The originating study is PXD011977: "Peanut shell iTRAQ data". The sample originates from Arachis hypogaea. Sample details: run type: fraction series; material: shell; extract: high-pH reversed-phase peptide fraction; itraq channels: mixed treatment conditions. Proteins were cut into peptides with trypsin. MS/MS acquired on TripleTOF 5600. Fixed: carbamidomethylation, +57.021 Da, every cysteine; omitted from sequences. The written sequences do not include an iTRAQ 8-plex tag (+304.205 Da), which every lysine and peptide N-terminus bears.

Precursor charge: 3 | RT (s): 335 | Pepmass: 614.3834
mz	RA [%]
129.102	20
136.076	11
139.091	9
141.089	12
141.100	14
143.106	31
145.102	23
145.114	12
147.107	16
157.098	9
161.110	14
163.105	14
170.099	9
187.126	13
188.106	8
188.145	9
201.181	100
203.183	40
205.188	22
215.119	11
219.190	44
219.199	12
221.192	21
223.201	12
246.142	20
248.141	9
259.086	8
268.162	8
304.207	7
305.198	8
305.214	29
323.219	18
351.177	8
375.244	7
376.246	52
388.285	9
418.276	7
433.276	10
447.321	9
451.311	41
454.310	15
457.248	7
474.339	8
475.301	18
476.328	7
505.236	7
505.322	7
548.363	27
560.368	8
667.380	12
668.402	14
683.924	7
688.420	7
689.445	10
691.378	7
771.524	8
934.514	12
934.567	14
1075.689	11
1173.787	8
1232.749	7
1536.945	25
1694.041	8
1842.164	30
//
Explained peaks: 376.246 [b1]; 451.311 [y1]; 454.310 [b3++]; 934.567 [y6]; 667.380 [y3]; 1075.689 [b5]; 447.321 [a2]; 683.924 [y7++]
Sequence: AVKPAVSEK
Reliability: 90%
Modified residues: only the fixed ones
Elemental formula: C62[13C]21H145N20[15N]3O22
Error: -14.5 ppm
Explained intensity: 16%
Bonds covered: 6 of 8
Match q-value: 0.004
Measured neutral mass: 1840.128 Da